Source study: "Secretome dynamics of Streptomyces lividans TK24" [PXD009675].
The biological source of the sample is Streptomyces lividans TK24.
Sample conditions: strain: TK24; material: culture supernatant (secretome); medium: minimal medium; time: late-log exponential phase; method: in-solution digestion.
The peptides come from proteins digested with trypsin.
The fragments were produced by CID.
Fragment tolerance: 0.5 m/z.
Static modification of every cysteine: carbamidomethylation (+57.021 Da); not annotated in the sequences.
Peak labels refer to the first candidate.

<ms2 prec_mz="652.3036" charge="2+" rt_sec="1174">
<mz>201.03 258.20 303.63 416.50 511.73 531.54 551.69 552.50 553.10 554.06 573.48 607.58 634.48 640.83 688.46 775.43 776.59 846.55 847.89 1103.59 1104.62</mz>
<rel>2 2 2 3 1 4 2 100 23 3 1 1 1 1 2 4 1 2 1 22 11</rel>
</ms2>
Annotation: 416.50 -> y3, 531.54 -> y4, 775.43 -> y6, 846.55 -> y7, 1103.59 -> y9, 552.50 -> y9++, 776.59 -> y6 iso1, 1104.62 -> y9 iso1
Peptide: TVPCAEDDLQR, probability 99%
Modified residues: only the fixed ones
Formula: C52H86N16O21S
Monoisotopic mass: 1302.5874 Da
Precursor error: +4.0 ppm
Explained intensity: 78%
Cleavages seen: 5 of 10
Protein: Secreted protein (SLIV_36430, A0ABN4ELR6)
Position in protein: 361-371
Neutral mass: 1302.593 Da